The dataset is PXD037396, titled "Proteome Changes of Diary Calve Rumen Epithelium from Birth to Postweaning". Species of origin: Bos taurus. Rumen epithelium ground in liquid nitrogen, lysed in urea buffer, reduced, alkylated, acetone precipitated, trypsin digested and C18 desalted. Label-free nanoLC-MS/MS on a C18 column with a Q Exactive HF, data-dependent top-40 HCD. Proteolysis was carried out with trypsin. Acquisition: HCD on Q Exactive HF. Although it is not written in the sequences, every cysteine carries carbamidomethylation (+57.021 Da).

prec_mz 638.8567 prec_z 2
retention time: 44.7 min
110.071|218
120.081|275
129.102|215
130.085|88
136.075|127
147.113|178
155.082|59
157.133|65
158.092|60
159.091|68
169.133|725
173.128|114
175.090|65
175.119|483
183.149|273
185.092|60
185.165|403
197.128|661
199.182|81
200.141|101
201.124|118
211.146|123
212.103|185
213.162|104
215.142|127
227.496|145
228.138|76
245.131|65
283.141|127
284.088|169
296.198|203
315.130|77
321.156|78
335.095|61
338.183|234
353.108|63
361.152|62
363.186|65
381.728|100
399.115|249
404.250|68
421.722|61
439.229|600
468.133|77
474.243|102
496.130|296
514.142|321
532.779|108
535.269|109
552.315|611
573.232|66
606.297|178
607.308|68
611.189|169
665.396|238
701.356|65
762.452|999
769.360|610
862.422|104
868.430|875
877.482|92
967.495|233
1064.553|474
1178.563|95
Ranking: {"LVPVVYASWSR": "99%"}
Mods: none; Formula: C61H93N15O15; Intensity explained: 31%; Cleavages seen: 7 of 10; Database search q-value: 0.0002; Species: Bos taurus; Observed mass: 1275.699 Da
Fragment ions:
175.119,y1+
535.269,y4+
606.297,y5+
769.360,y6+
868.430,y7+
967.495,y8+
1064.553,y9+
532.779,y9++
213.162,b2+
158.092,y1-NH3+
185.165,a2+
296.198,VPV internal
361.152,SWS internal
136.075,Y immonium
159.091,W immonium